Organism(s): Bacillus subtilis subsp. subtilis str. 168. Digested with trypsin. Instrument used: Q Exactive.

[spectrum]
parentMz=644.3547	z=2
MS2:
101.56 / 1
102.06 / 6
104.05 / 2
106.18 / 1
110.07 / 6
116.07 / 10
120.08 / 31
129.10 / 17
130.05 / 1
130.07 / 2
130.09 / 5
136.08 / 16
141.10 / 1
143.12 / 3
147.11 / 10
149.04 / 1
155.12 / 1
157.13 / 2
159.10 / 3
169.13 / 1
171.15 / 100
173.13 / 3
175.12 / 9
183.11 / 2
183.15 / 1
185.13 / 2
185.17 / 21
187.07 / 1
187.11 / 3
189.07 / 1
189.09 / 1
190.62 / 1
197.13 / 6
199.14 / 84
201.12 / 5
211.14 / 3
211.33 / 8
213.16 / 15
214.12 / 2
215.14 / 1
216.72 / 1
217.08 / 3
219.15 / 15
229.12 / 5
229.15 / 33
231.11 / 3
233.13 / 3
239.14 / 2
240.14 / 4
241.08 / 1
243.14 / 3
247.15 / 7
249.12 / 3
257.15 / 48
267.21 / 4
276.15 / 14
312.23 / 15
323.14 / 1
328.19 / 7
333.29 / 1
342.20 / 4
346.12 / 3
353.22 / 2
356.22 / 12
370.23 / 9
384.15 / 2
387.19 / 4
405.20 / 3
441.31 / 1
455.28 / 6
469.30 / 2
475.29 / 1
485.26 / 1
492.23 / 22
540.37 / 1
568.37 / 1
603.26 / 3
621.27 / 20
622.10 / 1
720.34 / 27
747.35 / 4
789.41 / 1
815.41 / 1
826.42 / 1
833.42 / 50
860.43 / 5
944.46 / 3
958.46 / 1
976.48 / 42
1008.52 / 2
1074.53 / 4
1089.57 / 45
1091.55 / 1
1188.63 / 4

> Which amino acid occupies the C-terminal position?
K (lysine).

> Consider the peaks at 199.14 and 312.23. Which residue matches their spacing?
The step is 113.09; leucine or isoleucine (L/I) has residue mass 113.08 and matches it.

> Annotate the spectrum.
[(102.06, "immonium E"), (129.10, "y1-H2O"), (130.09, "y1-NH3"), (147.11, "y1"), (171.15, "a2"), (185.17, "internal-VI-CO"), (189.09, "internal-ES-CO"), (199.14, "b2"), (201.12, "internal-VE-CO"), (213.16, "internal-VI"), (217.08, "internal-ES"), (229.12, "internal-VE"), (229.15, "internal-IE(+14.02)-CO"), (239.14, "internal-IE(+14.02)-H2O"), (257.15, "internal-IE(+14.02)"), (276.15, "y2"), (312.23, "b3"), (342.20, "internal-LVE"), (356.22, "internal-VIE(+14.02)"), (370.23, "internal-IE(+14.02)L"), (387.19, "y3-H2O"), (405.20, "y3"), (455.28, "b4"), (469.30, "internal-VIE(+14.02)L"), (485.26, "internal-E(+14.02)LVE"), (492.23, "y4"), (540.37, "a5"), (568.37, "b5"), (603.26, "y5-H2O"), (621.27, "y5"), (720.34, "y6"), (815.41, "y7-H2O"), (833.42, "y7"), (976.48, "y8"), (1089.57, "y9"), (1188.63, "y10")]

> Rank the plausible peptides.
VVIE(+14.02)LVESEEK (90%)

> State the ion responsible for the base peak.
m/z 171.15 is assigned as a2, that is, the first 2 residues (VV), charge 1+, minus CO.